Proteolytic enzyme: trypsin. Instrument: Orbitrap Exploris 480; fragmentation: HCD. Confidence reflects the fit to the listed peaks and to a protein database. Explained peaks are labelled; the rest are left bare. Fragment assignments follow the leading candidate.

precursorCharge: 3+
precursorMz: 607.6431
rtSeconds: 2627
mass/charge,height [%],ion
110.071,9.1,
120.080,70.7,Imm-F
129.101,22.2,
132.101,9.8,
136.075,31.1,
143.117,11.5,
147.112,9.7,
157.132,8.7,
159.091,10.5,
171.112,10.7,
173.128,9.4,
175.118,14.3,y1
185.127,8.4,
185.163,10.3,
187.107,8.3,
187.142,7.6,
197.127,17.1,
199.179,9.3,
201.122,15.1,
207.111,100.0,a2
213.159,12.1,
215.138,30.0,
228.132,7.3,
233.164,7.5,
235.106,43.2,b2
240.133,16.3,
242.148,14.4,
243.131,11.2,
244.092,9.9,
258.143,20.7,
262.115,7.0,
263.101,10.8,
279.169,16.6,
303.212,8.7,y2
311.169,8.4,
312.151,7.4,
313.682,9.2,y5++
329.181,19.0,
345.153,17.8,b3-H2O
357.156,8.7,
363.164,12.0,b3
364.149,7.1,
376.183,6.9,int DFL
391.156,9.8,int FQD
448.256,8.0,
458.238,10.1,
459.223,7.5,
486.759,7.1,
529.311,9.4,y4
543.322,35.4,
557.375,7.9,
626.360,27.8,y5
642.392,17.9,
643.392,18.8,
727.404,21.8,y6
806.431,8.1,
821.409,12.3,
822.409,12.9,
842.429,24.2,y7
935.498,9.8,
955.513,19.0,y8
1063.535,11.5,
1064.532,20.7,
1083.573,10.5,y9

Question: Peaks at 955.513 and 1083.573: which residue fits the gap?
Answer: The spacing comes out at 128.060. That corresponds to glutamine (Q), residue mass 128.059.

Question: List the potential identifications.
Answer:
* SFQDFLQLDTPPEKR (0.99)

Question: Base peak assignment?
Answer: The annotation at m/z 207.111 is a2, which stands for the first 2 residues (SF), charge 1+, minus CO.

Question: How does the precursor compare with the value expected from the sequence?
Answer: The deviation from the calculated m/z of 607.6441 is -1.6 ppm.

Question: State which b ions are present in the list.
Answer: b2 and b3.

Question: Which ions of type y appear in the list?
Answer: y1, y2, y4, y5, y6, y7, y8 and y9.